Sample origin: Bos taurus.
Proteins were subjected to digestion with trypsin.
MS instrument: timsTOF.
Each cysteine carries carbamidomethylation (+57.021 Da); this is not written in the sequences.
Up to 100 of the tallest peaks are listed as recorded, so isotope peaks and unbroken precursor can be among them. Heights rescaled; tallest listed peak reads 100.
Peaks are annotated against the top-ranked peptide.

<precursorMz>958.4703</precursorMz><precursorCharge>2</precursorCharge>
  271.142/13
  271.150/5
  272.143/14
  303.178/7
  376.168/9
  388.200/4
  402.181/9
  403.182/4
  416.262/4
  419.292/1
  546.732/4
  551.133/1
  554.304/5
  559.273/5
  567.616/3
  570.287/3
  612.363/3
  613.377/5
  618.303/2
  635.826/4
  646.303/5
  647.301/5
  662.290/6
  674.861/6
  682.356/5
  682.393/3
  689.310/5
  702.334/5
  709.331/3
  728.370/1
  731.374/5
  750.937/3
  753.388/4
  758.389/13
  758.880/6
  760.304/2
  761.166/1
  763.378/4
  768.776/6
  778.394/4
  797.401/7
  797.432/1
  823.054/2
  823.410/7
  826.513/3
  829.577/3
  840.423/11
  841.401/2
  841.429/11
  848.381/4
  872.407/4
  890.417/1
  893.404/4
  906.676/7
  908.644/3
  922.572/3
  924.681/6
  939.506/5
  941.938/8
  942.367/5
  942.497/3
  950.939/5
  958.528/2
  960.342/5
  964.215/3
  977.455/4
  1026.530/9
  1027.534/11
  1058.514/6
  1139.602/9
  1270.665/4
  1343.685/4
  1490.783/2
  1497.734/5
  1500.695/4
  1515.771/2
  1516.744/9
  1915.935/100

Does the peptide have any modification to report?
No modification to report.

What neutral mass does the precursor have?
Neutral mass = 2 × (m/z − 1.00728) = 1914.926 Da.

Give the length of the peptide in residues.
Number of residues: 17.

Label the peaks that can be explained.
303.178 y2 +QR, 416.262 y3 +L, 682.356 y5 +EH, 753.388 y6 +A, 840.423 y7 +S, 939.506 y8 +V, 1026.530 y9 +S, 1139.602 y10 +L, 1270.665 y11 +M, 635.826 y11^2+, 823.410 y14^2+ +MPF, 271.142 b3 +NGV, 402.181 b4 +M, 646.303 b6 +PF, 890.417 b8 +ML, 977.455 b9 +S, 1500.695 b14, 1497.734 y13-NH3, 760.304 b7-NH3, 872.407 b8-H2O, 1058.514 b10-H2O, 618.303 a6, 376.168 int MPF, 403.182 b4 M+1, 841.429 y7 M+1, 1027.534 y9 M+1

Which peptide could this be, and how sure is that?
NGVMPFMLSVSAEHLQR
ID confidence: almost certain, 99%
Not ruled out: nothing close

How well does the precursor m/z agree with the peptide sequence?
With a calculated m/z of 958.4795, the error comes to -9.6 ppm.

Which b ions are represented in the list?
b3, b4, b6, b8, b9 and b14.

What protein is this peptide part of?
NLR family pyrin domain containing 8 (NLRP8, E1BL33), residues 40 to 56.

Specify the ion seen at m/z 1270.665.
Ion y11 is the peak at m/z 1270.665: the last 11 residues (MLSVSAEHLQR), charge 1+.